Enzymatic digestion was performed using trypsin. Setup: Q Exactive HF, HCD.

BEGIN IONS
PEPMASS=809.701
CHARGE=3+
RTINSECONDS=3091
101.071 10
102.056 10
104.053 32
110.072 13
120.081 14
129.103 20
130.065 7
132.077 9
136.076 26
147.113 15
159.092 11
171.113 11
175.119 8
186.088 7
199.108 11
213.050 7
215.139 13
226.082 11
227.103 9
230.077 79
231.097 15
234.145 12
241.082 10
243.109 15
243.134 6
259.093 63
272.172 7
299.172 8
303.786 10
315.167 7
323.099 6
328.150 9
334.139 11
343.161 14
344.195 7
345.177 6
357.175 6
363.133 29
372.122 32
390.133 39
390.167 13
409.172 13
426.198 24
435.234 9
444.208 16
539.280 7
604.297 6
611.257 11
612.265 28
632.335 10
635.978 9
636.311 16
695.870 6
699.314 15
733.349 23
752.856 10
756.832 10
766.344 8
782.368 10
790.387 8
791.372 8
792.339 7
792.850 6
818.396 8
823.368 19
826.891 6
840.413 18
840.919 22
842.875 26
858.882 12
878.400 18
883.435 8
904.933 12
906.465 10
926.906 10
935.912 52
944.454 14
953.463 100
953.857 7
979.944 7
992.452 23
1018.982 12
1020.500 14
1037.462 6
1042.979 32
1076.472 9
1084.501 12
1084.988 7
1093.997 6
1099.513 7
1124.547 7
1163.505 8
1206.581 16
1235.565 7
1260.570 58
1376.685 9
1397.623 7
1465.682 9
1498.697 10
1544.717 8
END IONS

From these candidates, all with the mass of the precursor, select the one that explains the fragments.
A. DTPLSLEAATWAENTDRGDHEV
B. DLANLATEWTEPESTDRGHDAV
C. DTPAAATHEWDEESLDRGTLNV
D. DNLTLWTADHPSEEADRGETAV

Candidate D: DNLTLWTADHPSEEADRGETAV. Matched b and y fragment ions: 0 for A, 0 for B, 0 for C and 17 for D.

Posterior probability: 90%
Matched peaks: 230.077 = b2; 1260.570 = y12; 935.912 = y17^2+; 1042.979 = y19^2+; 842.875 = y16^2+; 426.198 = b4-18; 992.452 = y18^2+; 733.349 = y20^3+; 444.208 = b4; 699.314 = y13^2+; 343.161 = b3; 110.072 = immonium H; 171.113 = y2-18; 159.092 = immonium W; 632.335 = y6; 102.056 = immonium E; 926.906 = y17-18^2+; 756.832 = y14^2+; 1076.472 = y10; 1163.505 = y11; 818.396 = y8; 1397.623 = y13; 1099.513 = y20^2+; 539.280 = b5-18; 792.339 = y15^2+; 213.050 = b2-17; 315.167 = a3